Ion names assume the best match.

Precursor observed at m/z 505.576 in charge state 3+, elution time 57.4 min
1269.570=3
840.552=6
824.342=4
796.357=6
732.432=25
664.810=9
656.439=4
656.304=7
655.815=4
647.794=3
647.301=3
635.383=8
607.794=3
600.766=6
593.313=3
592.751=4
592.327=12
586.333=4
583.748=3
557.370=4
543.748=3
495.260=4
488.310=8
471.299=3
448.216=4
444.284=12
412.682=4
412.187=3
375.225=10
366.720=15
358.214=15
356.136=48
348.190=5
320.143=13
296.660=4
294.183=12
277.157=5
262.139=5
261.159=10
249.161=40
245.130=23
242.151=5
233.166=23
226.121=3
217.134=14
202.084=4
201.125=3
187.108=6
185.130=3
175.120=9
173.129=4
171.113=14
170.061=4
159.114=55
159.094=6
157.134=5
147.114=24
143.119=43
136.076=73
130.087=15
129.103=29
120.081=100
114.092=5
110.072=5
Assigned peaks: 120.081 = immonium F, 129.103 = y1-H2O, 130.087 = y1-NH3, 147.114 = y1, 159.114 = a2, 187.108 = b2, 261.159 = y2, 296.660 = y5++, 348.190 = y3, 495.260 = y4, 607.794 = y11++, 655.815 = y12-H2O++, 656.304 = y12-NH3++, 664.810 = y12++, 796.357 = a8, 824.342 = b8
Likeliest peptide: SVNSLGDLVPFSNK with a calcium ion in place of two protons (+37.947 Da); the site is not settled
How sure: 75%
Close rivals: something else, probability 25%

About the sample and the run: Protein cleavage by trypsin. The experiment used HCD for fragmentation.